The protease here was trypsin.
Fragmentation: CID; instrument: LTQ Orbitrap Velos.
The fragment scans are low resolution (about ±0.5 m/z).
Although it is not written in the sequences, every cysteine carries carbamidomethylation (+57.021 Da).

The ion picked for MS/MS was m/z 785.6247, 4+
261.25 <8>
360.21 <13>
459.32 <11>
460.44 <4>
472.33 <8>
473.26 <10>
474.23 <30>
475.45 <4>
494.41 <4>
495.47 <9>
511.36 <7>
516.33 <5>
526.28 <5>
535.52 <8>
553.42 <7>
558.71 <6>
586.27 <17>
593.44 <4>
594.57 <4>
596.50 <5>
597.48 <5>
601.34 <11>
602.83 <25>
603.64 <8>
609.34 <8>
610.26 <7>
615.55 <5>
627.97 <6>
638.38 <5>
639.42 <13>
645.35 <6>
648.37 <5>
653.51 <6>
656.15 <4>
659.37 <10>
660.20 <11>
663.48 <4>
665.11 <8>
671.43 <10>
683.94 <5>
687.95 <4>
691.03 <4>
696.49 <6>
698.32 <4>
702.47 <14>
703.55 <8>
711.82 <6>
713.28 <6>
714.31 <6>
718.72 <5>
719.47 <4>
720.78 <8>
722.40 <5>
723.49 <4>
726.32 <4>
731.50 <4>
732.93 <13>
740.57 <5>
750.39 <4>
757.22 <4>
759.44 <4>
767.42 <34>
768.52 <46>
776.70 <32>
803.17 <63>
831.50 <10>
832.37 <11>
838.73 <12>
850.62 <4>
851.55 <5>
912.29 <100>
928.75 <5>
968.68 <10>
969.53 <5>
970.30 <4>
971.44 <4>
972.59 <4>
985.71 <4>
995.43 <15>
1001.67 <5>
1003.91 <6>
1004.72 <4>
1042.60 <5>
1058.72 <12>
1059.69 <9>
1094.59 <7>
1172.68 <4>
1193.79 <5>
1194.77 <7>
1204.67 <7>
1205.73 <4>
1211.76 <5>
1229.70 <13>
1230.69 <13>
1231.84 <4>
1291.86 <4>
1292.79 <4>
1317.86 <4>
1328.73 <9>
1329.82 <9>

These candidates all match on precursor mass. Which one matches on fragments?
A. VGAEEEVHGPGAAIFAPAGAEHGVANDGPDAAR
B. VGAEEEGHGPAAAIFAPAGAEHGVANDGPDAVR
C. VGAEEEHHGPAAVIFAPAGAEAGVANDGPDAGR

A (VGAEEEVHGPGAAIFAPAGAEHGVANDGPDAAR).

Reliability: confident, 99%
Annotated peaks: 586.27 y6, 602.83 b13++, 659.37 b14++, 714.31 b7, 732.93 b15++, 768.52 b16++, 803.17 y17++, 838.73 y18++, 912.29 y19++, 968.68 y20++, 1042.60 y11